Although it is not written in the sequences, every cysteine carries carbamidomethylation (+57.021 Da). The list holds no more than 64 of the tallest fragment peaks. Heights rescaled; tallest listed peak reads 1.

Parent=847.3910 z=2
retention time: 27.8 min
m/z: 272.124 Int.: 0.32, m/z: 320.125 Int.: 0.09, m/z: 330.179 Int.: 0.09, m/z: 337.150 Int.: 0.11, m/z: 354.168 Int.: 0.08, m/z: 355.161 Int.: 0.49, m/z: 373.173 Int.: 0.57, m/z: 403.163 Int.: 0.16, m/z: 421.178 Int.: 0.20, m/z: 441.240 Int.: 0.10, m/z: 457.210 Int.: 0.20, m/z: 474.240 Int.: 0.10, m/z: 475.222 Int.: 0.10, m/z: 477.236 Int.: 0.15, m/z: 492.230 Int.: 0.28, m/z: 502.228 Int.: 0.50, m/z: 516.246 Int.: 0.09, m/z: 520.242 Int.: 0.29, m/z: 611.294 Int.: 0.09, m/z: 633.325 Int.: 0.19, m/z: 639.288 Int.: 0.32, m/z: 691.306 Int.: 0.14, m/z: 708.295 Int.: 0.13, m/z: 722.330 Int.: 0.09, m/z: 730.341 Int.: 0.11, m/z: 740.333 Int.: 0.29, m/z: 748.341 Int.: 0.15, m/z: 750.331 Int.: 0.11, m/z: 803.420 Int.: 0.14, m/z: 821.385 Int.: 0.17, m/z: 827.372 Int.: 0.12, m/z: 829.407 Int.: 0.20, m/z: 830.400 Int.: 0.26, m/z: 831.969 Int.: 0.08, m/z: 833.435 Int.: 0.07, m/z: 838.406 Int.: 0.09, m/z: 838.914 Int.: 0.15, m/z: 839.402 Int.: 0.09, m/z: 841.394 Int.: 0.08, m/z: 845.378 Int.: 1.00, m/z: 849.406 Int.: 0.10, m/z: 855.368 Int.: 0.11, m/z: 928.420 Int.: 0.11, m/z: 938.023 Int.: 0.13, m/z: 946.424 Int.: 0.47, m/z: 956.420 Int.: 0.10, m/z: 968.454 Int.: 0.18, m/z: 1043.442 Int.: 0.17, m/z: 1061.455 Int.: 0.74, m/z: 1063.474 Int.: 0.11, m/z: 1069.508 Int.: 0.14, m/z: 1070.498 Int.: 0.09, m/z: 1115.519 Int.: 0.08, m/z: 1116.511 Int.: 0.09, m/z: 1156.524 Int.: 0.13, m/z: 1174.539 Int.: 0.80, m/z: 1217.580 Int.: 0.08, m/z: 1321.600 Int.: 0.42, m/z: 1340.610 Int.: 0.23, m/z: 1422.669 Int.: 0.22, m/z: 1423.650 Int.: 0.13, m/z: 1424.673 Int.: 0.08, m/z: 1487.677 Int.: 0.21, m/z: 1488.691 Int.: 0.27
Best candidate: GDVTFLDTPGHEAFTS (prob. 99%)
Modified residues: none; Theoretical neutral mass: 1692.7631 Da; Precursor mass error: +2.5 ppm; Cleavages seen: 9 of 15; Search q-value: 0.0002; Organism: Myxococcus xanthus
Marked peaks: 354.168 is y3 +FTS, 691.306 is y6 +HEA, 845.378 is y8 +PG, 946.424 is y9 +T, 1061.455 is y10 +D, 1174.539 is y11 +L, 1321.600 is y12 +F, 1422.669 is y13 +T, 272.124 is b3 +GDV, 373.173 is b4 +T, 520.242 is b5 +F, 633.325 is b6 +L, 748.341 is b7 +D, 849.406 is b8 +T, 1340.610 is b13, 1487.677 is b14 +F, 827.372 is y8-H2O, 928.420 is y9-H2O, 1043.442 is y10-H2O, 1156.524 is y11-H2O, 355.161 is b4-H2O, 502.228 is b5-H2O, 730.341 is b7-H2O, 477.236 is int. TFLD, 639.288 is int. PGHEAF, 1488.691 is b14 13C

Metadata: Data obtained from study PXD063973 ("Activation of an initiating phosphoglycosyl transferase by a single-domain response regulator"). The origin of the sample is Myxococcus xanthus DK 1622. The sample: strain: DK1622 background; material: cells. Protein digestion was performed with trypsin. Spectra from Orbitrap Exploris 480, fragmentation method HCD.